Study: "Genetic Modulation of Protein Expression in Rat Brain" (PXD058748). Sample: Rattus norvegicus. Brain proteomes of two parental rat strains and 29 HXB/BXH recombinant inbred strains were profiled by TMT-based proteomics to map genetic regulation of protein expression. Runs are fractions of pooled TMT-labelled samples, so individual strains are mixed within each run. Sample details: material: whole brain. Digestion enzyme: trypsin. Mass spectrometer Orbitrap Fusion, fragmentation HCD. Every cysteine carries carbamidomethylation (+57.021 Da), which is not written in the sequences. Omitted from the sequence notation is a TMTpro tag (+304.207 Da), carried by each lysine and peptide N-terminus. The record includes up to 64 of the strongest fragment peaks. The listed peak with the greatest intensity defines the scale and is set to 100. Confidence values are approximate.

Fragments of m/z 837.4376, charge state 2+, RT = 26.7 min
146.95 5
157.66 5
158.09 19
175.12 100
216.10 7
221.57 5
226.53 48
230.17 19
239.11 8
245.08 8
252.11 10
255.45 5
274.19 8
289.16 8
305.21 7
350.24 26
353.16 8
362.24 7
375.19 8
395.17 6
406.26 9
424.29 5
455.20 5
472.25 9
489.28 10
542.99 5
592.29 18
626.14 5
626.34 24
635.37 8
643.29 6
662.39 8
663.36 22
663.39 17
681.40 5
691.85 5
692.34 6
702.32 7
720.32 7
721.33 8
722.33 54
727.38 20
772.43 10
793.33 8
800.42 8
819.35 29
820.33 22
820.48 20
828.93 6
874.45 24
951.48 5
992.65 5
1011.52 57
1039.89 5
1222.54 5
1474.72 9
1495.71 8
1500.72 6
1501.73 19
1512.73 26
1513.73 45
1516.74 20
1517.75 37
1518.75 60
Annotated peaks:
- y1 +R, 175.12
- y2 +V, 274.19
- y4 +NT, 489.28
- y5 +H, 626.34
- y6 +T, 727.38
- y7 +F, 874.45
- y8 +H, 1011.52
- b1 +T, 406.26
- b3 +QE, 663.36
- b4 +H, 800.42
- y1-NH3, 158.09
- y4-NH3, 472.25
- b9-H2O^2, 691.85
- a3, 635.37
- a4, 772.43
- parent-NH3^2, 828.93
- internal THN, 353.16
- internal QEH, 395.17
- cleaved tag, 305.21
- b9-H2O^2 isotope, 692.34
Suggested sequence: TQEHFTHNTVR (secure)
PTMs: only the fixed ones; Monoisotopic mass: 1672.8606 Da; Error: +0.0 ppm; Bond coverage: 8 of 10; Protein match: Protein phosphatase 3 catalytic subunit alpha (Ppp3ca, P63329); Observed mass: 1672.861 Da; Order not shown by the fragments: Q2-E3, N8-T9